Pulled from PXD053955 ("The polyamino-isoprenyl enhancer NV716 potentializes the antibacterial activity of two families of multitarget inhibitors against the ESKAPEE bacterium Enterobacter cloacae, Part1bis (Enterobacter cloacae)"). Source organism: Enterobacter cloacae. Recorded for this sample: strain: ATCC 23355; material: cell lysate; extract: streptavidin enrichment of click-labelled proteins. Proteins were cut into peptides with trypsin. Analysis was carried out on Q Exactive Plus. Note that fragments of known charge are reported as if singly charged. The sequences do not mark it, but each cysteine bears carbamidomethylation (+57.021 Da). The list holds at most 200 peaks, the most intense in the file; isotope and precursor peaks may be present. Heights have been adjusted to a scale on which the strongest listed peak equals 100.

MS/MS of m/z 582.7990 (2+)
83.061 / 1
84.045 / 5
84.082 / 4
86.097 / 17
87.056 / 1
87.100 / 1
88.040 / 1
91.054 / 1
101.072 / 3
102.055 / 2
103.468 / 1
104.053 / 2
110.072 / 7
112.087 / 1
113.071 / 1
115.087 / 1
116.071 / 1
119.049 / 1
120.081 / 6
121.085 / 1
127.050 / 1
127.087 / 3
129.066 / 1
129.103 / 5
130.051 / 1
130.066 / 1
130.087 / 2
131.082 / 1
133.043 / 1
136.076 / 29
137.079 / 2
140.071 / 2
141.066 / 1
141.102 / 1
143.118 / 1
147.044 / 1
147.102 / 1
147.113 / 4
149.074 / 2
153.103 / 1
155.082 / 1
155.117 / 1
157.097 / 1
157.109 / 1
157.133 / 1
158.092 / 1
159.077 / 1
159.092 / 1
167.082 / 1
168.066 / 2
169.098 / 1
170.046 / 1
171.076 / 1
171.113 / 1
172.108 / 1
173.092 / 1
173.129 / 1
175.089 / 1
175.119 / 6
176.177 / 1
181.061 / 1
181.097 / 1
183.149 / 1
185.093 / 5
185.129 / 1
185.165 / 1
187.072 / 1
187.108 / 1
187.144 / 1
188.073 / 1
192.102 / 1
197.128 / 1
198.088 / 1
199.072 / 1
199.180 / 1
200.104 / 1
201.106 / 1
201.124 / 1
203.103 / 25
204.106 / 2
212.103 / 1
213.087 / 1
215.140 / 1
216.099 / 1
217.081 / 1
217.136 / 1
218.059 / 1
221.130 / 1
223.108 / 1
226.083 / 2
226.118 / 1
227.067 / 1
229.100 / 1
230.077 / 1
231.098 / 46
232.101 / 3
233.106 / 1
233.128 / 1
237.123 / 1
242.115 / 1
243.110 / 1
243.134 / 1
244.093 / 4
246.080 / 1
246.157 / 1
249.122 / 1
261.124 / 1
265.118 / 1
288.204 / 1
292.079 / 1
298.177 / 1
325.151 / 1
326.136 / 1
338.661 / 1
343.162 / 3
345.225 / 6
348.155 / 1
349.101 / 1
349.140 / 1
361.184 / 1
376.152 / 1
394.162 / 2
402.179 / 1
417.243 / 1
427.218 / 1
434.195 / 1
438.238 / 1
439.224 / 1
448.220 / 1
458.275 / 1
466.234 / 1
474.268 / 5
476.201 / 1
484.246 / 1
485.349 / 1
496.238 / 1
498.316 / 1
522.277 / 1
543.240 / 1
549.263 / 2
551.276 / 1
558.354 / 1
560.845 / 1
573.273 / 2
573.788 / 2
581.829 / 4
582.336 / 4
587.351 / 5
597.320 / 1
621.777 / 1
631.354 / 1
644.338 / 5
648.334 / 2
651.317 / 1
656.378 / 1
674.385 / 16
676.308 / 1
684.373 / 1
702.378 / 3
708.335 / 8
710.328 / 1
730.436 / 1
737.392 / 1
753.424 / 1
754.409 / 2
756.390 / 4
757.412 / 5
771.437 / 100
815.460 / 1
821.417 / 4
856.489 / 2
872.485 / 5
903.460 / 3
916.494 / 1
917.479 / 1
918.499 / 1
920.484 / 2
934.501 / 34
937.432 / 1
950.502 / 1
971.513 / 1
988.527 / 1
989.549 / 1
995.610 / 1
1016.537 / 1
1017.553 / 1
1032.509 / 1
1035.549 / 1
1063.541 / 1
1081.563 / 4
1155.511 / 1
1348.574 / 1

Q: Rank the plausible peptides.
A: TEYPSIEGLR
How sure: confident
Other possibilities: none close

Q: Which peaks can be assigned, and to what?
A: immonium E-H2O (84.05); immonium L/I (86.10); immonium L/I isotope (87.10); immonium E (102.06); immonium R-NH3 (112.09); immonium Y (136.08); immonium Y isotope (137.08); int(GL-CO) (143.12); int(PS-CO) (157.10); y(1)-H2O (157.11); y(1)-NH3 (158.09); int(EG-CO) (159.08); int(PS-H2O) (167.08); int(GL) (171.11); int(SI-CO) (173.13); y(1) (175.12); int(PS) (185.09); int(EG) (187.07); int(EG) isotope (188.07); int(SI) (201.12); a(2) (203.10); a(2) isotope (204.11); b(2)-H2O (213.09); int(IE-CO) (215.14); b(2) (231.10); b(2) isotope (232.10); b(2) 2nd isotope (233.11); int(YP-CO) (233.13); int(IE) (243.13); int(YP) (261.12); y(2) (288.20); int(PSI) (298.18); y(3) (345.23); int(YPS) (348.16); b(3)-H2O (376.15); b(3) (394.16); int(PSIE) (427.22); y(4) (474.27); y(5) (587.35); y(6)-H2O (656.38); y(6) (674.39); y(7)-H2O (753.42); y(7)-NH3 (754.41); y(7) (771.44); y(8)-H2O (916.49); y(8)-NH3 (917.48); y(8) (934.50); y(9) (1063.54)